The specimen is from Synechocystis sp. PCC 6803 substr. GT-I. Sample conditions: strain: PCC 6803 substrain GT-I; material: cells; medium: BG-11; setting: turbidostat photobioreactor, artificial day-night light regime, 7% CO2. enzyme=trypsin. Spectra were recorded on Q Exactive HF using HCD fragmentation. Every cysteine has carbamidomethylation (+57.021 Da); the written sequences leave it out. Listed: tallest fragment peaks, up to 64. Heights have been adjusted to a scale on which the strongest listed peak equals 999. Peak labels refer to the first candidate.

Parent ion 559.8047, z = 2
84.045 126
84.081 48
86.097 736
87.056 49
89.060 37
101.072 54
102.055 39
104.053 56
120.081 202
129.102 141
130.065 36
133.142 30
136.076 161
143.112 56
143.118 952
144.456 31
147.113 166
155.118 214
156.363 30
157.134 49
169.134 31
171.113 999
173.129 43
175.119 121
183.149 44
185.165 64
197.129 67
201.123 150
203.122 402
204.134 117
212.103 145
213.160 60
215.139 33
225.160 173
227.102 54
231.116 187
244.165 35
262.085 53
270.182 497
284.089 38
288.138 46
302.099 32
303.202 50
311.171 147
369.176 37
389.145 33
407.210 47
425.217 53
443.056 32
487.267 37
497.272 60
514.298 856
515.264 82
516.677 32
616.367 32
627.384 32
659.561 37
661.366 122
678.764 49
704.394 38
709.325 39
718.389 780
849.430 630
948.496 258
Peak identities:
| m/z | ion |
|---|---|
| 147.113 | y1 +K |
| 204.134 | y2 +G |
| 303.202 | y3 +V |
| 514.298 | y5 +PN |
| 661.366 | y6 +F |
| 718.389 | y7 +G |
| 849.430 | y8 +M |
| 425.217 | y8 2+ |
| 948.496 | y9 +V |
| 171.113 | b2 +AV |
| 270.182 | b3 +V |
| 129.102 | y1-H2O |
| 497.272 | y5-NH3 |
| 143.118 | a2 |
| 203.122 | internal-VM-CO |
| 212.103 | internal-PN |
| 231.116 | internal-VM |
| 288.138 | internal-VMG |
| 311.171 | internal-PNV |
| 84.081 | immonium K-NH3 |
| 87.056 | immonium N |
| 104.053 | immonium M |
| 120.081 | immonium F |
ID: AVVMGFPNVGK
Confidence in the match: high
PTMs: none; Theoretical neutral mass: 1117.5954 Da; Cleavages seen: 8 of 10; From protein: Ribosome biogenesis GTPase A (slr0267, P73885); Protein positions: 124-134; Species: Synechocystis sp.; Order not fixed by the main ion series: A1-V2, P7-N8